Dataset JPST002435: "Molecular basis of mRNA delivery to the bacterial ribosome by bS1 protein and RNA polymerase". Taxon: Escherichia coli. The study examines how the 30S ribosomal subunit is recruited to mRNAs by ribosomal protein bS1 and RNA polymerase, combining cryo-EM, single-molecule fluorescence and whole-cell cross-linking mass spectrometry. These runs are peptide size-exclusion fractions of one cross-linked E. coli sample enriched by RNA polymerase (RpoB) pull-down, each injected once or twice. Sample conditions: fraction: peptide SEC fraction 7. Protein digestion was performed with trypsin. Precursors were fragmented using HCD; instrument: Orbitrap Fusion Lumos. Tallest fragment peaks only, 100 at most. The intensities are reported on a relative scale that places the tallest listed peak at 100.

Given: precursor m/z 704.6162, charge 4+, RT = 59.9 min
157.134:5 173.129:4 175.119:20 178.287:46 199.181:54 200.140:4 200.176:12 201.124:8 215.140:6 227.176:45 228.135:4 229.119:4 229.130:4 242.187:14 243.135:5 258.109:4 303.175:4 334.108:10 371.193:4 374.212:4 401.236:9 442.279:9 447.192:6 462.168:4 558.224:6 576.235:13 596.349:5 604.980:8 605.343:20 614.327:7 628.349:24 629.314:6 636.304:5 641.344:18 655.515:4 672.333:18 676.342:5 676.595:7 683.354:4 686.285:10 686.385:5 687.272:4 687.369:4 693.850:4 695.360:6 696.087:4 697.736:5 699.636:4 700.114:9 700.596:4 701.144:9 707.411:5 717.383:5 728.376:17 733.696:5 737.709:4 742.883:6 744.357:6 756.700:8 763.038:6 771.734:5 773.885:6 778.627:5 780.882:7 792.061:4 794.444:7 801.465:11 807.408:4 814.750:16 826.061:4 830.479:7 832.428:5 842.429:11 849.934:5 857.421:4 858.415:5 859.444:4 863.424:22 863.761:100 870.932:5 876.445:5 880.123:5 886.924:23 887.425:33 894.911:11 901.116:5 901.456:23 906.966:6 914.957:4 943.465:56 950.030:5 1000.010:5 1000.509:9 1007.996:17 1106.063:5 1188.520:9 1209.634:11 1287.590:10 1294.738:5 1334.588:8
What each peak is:
175.12 → y1 +R
442.28 → y4 +PVA
605.34 → y5 +Y
303.18 → y5 2+
801.47 → y7 +PV
401.24 → y7 2+
628.35 → y11 2+
641.34 → y16 3+
717.38 → y18 3+ +LD
771.73 → y19 3+ +Y
814.75 → y20 3+ +E
863.76 → y21 3+ +M[+15.9949]
901.46 → y22 3+ +I
676.34 → y22 4+
227.18 → b2 +II
374.21 → b3 +M[+15.9949]
780.88 → b12 2+
1008.00 → b16 2+
672.33 → b16 3+
1106.06 → b18 2+ +PV
737.71 → b18 3+
792.06 → b19 3+ +Y
229.13 → y2-NH3
596.35 → y11-CH4SO 2+
199.18 → a2
700.11 → prec-H2O 4+
201.12 → LD-CO internal
229.12 → LD internal
676.60 → y22 4+ M+1
Peptide matches:
  IIM[+15.9949]EYLDERFPHPPLM[+15.9949]PVYPVAR (confidence 99%)
Modifications: oxidation on M3 and oxidation on M16
Molecular formula: C131H199N31O34S2
Precursor error: +4.3 ppm
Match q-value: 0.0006
Protein's organism: Escherichia coli